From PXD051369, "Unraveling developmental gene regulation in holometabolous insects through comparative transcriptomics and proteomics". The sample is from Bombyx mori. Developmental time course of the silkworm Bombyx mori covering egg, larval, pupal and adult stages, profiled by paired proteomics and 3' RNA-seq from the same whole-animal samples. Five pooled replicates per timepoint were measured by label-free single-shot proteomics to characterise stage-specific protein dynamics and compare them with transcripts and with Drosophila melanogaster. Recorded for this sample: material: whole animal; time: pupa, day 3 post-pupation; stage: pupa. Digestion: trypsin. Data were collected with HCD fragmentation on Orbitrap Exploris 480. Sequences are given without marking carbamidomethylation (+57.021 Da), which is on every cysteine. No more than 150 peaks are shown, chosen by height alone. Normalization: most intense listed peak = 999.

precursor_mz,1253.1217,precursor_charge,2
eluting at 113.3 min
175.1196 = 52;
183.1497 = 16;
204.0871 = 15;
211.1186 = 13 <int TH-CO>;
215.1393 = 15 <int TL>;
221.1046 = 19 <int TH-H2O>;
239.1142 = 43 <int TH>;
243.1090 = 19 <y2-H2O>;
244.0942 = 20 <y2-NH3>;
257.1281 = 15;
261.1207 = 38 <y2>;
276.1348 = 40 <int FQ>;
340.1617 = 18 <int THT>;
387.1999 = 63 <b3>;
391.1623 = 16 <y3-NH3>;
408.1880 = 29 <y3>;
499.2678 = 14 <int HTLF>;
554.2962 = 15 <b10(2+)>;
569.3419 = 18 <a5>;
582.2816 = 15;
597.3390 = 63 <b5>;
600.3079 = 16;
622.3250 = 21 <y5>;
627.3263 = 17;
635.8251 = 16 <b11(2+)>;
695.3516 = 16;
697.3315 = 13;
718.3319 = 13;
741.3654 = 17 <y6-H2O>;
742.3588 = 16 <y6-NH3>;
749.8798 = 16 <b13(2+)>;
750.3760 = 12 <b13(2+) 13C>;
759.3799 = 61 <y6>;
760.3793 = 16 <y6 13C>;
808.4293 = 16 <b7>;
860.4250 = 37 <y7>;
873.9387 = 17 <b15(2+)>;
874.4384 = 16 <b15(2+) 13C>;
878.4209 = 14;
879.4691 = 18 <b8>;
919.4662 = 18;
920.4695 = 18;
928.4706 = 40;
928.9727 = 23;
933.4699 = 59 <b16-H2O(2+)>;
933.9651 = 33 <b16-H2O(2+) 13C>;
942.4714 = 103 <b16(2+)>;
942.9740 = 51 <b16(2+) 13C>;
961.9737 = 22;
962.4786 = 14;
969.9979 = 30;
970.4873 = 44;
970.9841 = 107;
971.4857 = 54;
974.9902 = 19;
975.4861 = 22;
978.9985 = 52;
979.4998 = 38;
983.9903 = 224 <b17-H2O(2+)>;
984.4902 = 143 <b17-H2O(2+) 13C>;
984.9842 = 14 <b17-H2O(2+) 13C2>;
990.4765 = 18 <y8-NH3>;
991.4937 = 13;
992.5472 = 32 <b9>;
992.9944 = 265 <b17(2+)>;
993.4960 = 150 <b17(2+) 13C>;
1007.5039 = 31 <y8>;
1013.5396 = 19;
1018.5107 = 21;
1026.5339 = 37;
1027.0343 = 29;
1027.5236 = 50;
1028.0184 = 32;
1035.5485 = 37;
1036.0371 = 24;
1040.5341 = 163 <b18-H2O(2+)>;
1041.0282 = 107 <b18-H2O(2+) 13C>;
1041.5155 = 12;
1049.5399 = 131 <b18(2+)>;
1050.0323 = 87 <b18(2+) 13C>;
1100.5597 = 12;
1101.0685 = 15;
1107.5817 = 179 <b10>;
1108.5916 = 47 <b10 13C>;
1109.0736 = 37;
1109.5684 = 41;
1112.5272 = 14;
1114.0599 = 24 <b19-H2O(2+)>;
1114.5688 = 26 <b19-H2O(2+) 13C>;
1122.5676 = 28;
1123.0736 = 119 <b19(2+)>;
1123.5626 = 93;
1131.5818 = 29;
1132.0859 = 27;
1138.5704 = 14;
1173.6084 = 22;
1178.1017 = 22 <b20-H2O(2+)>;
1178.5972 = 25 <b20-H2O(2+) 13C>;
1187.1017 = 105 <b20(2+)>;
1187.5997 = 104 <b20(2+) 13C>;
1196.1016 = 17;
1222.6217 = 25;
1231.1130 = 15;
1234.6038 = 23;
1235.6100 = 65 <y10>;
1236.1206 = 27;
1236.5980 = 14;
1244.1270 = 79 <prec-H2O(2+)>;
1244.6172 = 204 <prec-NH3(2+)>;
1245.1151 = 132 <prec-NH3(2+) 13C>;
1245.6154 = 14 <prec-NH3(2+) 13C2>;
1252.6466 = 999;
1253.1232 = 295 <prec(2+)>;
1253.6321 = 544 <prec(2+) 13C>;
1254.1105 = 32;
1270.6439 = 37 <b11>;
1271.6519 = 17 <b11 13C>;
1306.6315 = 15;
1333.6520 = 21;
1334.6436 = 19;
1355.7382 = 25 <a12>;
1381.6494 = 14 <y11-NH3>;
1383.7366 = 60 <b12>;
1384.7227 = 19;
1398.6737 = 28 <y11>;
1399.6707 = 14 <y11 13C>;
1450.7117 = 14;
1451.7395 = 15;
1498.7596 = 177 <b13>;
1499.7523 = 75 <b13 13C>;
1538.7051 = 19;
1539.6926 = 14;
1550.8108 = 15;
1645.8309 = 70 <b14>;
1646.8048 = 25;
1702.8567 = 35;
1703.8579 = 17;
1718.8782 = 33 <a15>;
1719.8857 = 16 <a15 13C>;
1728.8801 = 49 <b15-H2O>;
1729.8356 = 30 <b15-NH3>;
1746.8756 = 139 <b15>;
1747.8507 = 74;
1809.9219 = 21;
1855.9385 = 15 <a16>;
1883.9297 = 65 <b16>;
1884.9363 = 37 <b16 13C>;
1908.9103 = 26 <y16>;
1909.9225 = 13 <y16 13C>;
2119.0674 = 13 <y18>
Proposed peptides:
1) TERPIPNALDYIDFTHTLFQN, probability 0.99
Molecular formula: C114H169N29O35; Calculated mass: 2504.2336 Da; Mass error: -1.9 ppm; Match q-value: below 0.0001; Neutral mass: 2504.229 Da; Residues whose order the peaks leave open: T1-R3, P4-I5, P6-N7